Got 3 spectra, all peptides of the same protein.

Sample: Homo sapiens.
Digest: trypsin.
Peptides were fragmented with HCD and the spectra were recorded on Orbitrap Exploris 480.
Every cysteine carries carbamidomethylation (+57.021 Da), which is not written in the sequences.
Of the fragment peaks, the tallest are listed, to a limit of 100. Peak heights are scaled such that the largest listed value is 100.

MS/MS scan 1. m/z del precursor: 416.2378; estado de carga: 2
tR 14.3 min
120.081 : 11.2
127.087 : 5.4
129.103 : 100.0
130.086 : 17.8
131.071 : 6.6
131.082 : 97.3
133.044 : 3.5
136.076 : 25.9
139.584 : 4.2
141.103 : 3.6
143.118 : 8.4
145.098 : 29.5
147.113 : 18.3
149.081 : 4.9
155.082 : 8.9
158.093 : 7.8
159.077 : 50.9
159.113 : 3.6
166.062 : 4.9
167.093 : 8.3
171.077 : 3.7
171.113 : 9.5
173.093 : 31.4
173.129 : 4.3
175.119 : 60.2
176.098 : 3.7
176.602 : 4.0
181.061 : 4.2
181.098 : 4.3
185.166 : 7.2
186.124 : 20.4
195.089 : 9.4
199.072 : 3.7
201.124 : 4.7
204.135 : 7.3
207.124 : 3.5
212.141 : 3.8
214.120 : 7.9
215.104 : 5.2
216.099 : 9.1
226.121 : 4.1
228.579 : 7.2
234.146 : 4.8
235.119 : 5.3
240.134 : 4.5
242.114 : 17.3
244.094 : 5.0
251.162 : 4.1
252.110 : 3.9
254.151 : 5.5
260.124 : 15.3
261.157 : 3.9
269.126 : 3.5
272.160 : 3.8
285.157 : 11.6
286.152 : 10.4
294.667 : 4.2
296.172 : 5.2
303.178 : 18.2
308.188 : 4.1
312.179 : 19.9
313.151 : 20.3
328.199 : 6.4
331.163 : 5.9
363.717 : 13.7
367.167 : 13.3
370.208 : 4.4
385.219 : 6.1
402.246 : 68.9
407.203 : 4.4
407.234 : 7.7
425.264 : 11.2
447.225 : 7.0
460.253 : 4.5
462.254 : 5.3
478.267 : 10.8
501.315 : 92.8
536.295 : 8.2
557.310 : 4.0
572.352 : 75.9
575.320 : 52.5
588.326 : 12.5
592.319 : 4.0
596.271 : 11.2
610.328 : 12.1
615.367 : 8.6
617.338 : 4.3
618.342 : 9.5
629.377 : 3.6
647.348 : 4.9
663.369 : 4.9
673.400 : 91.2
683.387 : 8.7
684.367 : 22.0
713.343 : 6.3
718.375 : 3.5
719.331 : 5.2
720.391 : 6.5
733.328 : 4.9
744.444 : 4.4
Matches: {"SATAVVQR": 0.99}
Annotation: [(175.119, "y1"), (303.178, "y2"), (402.246, "y3"), (501.315, "y4"), (251.162, "y4²⁺"), (572.352, "y5"), (673.400, "y6"), (744.444, "y7"), (159.077, "b2"), (260.124, "b3"), (331.163, "b4"), (158.093, "y1-NH3"), (286.152, "y2-NH3"), (385.219, "y3-NH3"), (328.199, "y6-H2O²⁺"), (363.717, "y7-H2O²⁺"), (242.114, "b3-H2O"), (313.151, "b4-H2O"), (131.082, "a2"), (407.234, "precursor-H2O²⁺"), (143.118, "int. AV-CO"), (145.098, "int. AT-CO"), (155.082, "int. AT-H2O"), (171.113, "int. AV"), (173.093, "int. AT"), (254.151, "int. TAV-H2O"), (272.160, "int. TAV")]

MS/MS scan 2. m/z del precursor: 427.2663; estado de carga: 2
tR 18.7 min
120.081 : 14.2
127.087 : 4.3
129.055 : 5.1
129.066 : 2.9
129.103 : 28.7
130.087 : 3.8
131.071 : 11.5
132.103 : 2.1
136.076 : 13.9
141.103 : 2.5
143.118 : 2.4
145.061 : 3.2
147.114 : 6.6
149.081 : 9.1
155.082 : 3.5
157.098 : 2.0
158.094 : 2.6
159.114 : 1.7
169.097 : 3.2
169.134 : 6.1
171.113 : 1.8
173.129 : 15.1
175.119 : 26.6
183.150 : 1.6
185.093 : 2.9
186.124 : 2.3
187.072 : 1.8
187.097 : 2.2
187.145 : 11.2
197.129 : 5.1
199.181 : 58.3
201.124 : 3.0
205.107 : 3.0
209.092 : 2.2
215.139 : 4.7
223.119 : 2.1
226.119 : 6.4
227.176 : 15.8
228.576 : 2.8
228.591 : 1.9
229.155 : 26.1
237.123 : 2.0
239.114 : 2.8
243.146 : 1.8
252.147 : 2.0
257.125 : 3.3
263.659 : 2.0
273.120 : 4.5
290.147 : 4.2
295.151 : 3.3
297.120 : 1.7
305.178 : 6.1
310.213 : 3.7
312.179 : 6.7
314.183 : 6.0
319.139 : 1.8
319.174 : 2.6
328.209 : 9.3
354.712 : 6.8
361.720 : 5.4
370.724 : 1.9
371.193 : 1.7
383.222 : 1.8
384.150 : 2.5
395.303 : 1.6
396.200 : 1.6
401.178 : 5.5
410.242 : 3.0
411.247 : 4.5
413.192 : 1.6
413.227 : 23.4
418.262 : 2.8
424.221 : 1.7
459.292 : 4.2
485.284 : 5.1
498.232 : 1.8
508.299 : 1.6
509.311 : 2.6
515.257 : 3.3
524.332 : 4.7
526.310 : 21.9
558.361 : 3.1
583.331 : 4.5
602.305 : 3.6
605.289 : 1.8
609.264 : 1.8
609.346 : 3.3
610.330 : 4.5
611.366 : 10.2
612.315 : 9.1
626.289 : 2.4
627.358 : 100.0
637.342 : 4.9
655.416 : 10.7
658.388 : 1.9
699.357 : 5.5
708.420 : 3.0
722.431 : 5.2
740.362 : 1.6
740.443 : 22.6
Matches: {"LLTLTHR": 0.99}
Annotation: [(175.119, "y1"), (312.179, "y2"), (413.227, "y3"), (526.310, "y4"), (263.659, "y4²⁺"), (627.358, "y5"), (314.183, "y5²⁺"), (740.443, "y6"), (370.724, "y6²⁺"), (227.176, "b2"), (158.094, "y1-NH3"), (295.151, "y2-NH3"), (396.200, "y3-NH3"), (508.299, "y4-H2O"), (609.346, "y5-H2O"), (610.330, "y5-NH3"), (305.178, "y5-H2O²⁺"), (722.431, "y6-H2O"), (361.720, "y6-H2O²⁺"), (310.213, "b3-H2O"), (199.181, "a2"), (418.262, "precursor-H2O²⁺"), (187.145, "int. LT-CO"), (197.129, "int. LT-H2O"), (215.139, "int. LT"), (239.114, "int. TH")]

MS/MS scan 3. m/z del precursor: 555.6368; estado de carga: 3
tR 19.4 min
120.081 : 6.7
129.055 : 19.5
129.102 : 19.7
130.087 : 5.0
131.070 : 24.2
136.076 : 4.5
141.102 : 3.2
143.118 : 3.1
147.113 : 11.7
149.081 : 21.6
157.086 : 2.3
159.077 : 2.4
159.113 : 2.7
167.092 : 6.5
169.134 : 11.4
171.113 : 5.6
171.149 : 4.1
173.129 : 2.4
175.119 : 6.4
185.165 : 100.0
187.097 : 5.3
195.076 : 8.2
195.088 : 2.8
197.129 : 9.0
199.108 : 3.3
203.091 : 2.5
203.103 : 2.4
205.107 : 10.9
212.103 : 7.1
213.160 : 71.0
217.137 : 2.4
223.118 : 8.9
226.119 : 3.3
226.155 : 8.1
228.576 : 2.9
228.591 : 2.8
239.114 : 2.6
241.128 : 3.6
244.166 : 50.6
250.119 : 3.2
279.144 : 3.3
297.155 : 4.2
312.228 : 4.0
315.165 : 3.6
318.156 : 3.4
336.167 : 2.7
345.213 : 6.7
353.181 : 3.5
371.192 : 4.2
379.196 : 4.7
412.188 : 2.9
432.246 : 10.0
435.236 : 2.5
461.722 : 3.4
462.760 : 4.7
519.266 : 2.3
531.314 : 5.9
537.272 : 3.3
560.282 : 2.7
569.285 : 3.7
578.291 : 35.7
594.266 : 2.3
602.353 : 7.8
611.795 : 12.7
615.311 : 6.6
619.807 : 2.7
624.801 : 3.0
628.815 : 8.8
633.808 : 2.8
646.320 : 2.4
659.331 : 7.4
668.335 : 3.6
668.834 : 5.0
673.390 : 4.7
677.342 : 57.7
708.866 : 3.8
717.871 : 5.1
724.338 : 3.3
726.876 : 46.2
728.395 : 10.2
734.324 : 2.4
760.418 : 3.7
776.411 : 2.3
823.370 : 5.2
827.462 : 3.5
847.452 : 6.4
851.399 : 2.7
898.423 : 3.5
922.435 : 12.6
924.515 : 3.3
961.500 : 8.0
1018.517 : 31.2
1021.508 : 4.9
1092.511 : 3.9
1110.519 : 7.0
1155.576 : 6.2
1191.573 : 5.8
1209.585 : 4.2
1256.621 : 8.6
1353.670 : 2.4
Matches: {"LVVPTHGNSSAAVSTPK": 0.99}
Annotation: [(147.113, "y1"), (244.166, "y2"), (345.213, "y3"), (432.246, "y4"), (531.314, "y5"), (602.353, "y6"), (673.390, "y7"), (760.418, "y8"), (847.452, "y9"), (961.500, "y10"), (1018.517, "y11"), (1155.576, "y12"), (578.291, "y12²⁺"), (1256.621, "y13"), (628.815, "y13²⁺"), (1353.670, "y14"), (677.342, "y14²⁺"), (726.876, "y15²⁺"), (776.411, "y16²⁺"), (213.160, "b2"), (312.228, "b3"), (129.102, "y1-H2O"), (130.087, "y1-NH3"), (226.155, "y2-H2O"), (569.285, "y12-H2O²⁺"), (619.807, "y13-H2O²⁺"), (668.335, "y14-H2O²⁺"), (668.834, "y14-NH3²⁺"), (717.871, "y15-H2O²⁺"), (185.165, "a2"), (143.118, "int. AV-CO"), (159.077, "int. SA"), (167.092, "int. HG-CO"), (169.134, "int. VP-CO"), (171.113, "int. AV"), (195.088, "int. HG"), (197.129, "int. VP"), (199.108, "int. PT"), (239.114, "int. TH"), (318.156, "int. PTH-H2O"), (336.167, "int. PTH"), (435.236, "int. VPTH"), (594.266, "int. PTHGNS")]

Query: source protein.
Meiosis regulator and mRNA stability factor 1 (MARF1, Q9Y4F3).